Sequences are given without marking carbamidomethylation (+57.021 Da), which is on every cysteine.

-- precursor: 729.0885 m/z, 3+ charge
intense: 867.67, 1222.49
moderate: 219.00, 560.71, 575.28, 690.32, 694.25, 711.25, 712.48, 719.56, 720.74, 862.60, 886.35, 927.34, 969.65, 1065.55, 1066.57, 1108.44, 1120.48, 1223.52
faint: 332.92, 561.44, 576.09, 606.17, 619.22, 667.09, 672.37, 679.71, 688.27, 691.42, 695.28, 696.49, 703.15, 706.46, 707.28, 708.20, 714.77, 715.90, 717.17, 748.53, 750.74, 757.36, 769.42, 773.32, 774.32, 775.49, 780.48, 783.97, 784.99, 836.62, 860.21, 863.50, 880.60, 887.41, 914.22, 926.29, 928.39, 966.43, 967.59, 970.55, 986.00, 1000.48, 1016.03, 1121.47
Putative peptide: SVFKPFIFVPHISPLLDTK
Confidence in the match: high, 99%
Modified residues: none; Monoisotopic mass: 2184.2347 Da; Mass error: +4.1 ppm; Explained intensity: 27%; Bond coverage: 9 of 18; Order not fixed by the main ion series: S1-V2, P5-F8, P10-H11, P14-D17, T18-K19
Fragment assignments: 560.71 = y10 2+ | 667.09 = y17 3+ | 688.27 = b6-H2O | 750.74 = b13 2+ | 773.32 = y7 | 862.60 = y15 2+ | 886.35 = y8 | 887.41 = y8 M+1 | 926.29 = y16 2+ | 966.43 = b8 | 969.65 = b17 2+ | 1000.48 = y17 2+ | 1065.55 = b9 | 1120.48 = y10 | 1121.47 = y10 M+1

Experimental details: Cleavage enzyme: trypsin. Fragmentation mode: CID. MS2 resolution: low (0.5 m/z tolerance).